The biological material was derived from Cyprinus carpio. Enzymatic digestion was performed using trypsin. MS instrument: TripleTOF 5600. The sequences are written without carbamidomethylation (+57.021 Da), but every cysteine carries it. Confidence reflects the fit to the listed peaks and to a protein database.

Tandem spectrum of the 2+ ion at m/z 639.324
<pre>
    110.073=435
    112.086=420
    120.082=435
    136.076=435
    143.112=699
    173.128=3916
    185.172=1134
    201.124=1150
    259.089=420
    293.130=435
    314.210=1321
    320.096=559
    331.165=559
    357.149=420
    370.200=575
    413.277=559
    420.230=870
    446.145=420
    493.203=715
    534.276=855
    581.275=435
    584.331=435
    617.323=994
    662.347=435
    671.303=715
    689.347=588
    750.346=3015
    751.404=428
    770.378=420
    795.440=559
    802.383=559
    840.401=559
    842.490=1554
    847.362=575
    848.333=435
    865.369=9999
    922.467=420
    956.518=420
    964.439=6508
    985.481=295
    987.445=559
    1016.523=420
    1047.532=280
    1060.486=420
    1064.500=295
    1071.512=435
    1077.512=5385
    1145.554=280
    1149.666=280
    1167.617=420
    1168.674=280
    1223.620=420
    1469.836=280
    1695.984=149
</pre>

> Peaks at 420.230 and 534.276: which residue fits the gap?
The peaks are 114.046 apart, matching asparagine (N) with residue mass 114.043.

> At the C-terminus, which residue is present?
Lysine (K)

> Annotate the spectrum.
* 173.13 = a2
* 201.12 = b2
* 314.21 = b3
* 413.28 = b4
* 420.23 = y3
* 534.28 = y4
* 750.35 = y6
* 840.40 = b8-18
* 847.36 = y7-18
* 848.33 = y7-17
* 865.37 = y7
* 964.44 = y8
* 1060.49 = y9-17
* 1077.51 = y9

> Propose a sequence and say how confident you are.
SIIVDSENCLK
Conf.: near certain, 99%
Could also be: none found

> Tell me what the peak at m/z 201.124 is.
You are looking at b2 at m/z 201.124, which corresponds to the first 2 residues (SI), charge 1+.

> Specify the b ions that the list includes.
b2, b3 and b4.